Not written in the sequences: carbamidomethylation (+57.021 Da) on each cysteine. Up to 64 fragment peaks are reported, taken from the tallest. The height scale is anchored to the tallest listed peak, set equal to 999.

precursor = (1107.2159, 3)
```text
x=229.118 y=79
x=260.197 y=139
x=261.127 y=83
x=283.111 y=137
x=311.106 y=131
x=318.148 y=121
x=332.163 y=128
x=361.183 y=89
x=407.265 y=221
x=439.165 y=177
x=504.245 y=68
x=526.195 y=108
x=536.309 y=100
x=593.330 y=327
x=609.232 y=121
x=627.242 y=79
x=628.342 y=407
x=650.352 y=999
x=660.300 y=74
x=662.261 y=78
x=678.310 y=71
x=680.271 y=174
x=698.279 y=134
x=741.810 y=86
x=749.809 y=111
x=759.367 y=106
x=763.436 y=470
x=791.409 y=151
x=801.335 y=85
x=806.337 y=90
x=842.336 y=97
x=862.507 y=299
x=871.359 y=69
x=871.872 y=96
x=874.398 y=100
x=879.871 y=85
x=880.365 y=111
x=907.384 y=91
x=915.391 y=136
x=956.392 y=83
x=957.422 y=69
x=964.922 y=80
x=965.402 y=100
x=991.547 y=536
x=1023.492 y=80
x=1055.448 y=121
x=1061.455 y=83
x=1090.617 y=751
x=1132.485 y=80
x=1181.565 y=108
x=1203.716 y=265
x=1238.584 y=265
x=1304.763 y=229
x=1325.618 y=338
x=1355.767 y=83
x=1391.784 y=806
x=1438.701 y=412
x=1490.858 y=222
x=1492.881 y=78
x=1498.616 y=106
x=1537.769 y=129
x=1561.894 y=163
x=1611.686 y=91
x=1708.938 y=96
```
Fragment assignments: y6 = 650.35 | y13 = 1391.78 | y10 = 1090.62 | y9 = 991.55 | y7 = 763.44 | y5 = 593.33 | y8 = 862.51 | y14 = 1490.86 | y3 = 407.27 | b3 = 439.17 | b6-H2O = 680.27 | y15 = 1561.89 | y2 = 260.20 | a2 = 283.11 | b6 = 698.28 | b2 = 311.11 | internal ALM[Oxidation] = 332.16 | internal M[Oxidation]AV = 318.15 | b5-H2O = 609.23 | b11 = 1055.45 | b4 = 526.20 | b15 = 1498.62 | y4 = 536.31 | b8 = 842.34 | y16 = 1708.94 | b16 = 1611.69 | internal LM[Oxidation] = 261.13 | internal VE = 229.12 | b5 = 627.24
Putative IDs:
#1 M[Dioxidation]FQSTAGSGGVQEDALM[Oxidation]AVSTLVEVLGGEFLK, probability 0.90
Elemental formula: C143H231N35O51S2; Calculated monoisotopic mass: 3318.6000 Da; Share of listed intensity explained: 60%; Bonds covered: 21 of 31; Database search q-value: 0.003; From protein: Importin subunit beta-1 (KPNB1, Q14974); Taxon: Homo sapiens; Neutral mass: 3318.626 Da; Order not shown by the fragments: M1-F2, G7-S8, G9-V11, Q12-A15, S20-L22, L31-K32

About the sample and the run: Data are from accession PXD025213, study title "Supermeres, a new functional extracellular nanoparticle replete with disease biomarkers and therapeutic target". Sample species: Homo sapiens. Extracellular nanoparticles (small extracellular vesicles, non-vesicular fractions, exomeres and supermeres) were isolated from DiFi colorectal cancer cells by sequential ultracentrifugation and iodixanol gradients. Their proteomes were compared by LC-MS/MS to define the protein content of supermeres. The digestion used trypsin. Measured on Q Exactive Plus (HCD).